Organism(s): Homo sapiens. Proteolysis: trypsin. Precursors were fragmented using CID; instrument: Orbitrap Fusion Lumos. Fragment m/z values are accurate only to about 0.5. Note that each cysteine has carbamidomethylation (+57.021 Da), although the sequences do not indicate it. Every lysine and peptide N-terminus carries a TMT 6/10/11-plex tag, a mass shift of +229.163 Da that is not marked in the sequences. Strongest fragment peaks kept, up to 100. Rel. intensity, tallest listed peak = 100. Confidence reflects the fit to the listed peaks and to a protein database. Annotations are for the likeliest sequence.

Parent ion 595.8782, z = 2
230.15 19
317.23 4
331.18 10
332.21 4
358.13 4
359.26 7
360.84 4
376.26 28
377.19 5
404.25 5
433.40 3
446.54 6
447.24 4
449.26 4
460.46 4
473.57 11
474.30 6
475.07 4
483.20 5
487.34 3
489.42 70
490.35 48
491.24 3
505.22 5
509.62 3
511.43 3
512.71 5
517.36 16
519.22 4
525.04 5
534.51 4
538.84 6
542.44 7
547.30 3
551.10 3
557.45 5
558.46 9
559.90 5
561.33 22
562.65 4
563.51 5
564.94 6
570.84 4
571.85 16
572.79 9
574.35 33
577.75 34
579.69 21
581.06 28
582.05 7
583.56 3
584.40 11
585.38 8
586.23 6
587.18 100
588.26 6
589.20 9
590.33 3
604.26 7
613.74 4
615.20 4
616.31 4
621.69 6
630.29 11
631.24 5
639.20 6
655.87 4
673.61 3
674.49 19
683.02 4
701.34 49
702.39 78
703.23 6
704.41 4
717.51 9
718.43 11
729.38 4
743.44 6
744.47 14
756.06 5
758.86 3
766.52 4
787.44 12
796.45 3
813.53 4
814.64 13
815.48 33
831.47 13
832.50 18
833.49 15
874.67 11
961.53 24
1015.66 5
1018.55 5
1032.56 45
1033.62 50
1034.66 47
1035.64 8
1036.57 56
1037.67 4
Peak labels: y2 (447.24); y3 (561.33); y4 (674.49); y5 (787.44); y6 (874.67); b1 (317.23); b2 (404.25); b3 (517.36); b4 (630.29); b5 (744.47); b6 (815.48); y1-17 (359.26); a3 (489.42); y1 or a2 (376.26); precursor-18(2+) (587.18); b4 M+1 (631.24)
ID: SSLLNAK
Estimated probability: 55%
Other possibilities: SSILNAK (45%)
Observed mass: 1189.742 Da